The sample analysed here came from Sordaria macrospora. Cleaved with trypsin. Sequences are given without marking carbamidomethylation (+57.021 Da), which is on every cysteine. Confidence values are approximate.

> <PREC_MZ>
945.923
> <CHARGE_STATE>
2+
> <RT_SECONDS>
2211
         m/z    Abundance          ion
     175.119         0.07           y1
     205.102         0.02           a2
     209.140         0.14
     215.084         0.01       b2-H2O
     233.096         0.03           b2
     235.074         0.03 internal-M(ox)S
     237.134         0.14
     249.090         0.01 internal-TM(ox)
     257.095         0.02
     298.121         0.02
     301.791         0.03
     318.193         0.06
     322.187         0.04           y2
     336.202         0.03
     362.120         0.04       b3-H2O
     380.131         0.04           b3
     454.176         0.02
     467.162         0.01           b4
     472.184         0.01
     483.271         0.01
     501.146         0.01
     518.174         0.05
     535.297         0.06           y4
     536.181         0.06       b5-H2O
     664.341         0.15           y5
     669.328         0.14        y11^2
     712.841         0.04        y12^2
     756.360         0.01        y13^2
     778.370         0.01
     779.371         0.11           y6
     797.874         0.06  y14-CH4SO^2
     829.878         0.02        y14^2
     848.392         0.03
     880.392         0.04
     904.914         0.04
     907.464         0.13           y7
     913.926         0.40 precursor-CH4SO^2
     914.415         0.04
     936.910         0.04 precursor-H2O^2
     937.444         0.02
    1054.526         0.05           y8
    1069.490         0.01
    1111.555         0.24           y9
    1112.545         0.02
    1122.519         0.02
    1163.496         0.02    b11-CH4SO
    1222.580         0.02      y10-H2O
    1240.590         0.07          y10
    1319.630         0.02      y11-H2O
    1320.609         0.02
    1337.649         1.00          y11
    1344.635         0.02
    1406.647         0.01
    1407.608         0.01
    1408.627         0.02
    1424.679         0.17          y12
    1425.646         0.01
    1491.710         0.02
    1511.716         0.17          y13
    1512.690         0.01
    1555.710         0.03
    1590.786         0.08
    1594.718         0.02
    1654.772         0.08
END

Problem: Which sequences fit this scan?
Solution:
  MTM(ox)SSPEGFKDENVFR (almost certain)